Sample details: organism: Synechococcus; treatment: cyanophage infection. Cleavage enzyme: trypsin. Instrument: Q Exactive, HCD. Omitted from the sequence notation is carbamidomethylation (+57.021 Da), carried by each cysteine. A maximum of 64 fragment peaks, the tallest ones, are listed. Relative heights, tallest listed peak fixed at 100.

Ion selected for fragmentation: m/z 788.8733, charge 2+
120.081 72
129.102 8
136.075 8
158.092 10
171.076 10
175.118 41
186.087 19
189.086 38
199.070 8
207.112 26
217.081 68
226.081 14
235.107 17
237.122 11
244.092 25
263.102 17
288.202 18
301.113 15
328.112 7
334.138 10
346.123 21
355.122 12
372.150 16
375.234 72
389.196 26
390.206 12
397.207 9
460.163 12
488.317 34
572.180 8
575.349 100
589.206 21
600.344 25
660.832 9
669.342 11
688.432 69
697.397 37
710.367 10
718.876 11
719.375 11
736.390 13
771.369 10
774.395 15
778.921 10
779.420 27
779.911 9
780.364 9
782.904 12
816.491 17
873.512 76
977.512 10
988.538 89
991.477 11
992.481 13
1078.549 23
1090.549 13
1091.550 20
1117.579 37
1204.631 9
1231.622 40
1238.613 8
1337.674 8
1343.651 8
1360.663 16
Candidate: SEENEDGQLTLSVR
ID confidence: 99%
Mods: none | Theoretical neutral mass: 1575.7376 Da | Precursor error: -3.5 ppm | Specificity: one end was not made by the enzyme | Order not shown by the fragments: S1-E2, T10-V13
Fragment ions: y1-NH3 = 158.092, y1 = 175.118, internal GQ = 186.087, a2 = 189.086, b2-H2O = 199.070, b2 = 217.081, internal EN-H2O = 226.081, internal EN = 244.092, internal DGQ = 301.113, b3-H2O = 328.112, b3 = 346.123, b4 = 460.163, b5-NH3 = 572.180, y5 = 575.349, b5 = 589.206, y6 = 688.432, parent-NH3++ = 780.364, y7 = 816.491, y8 = 873.512, y9 = 988.538, y10 = 1117.579, y11 = 1231.622, y12 = 1360.663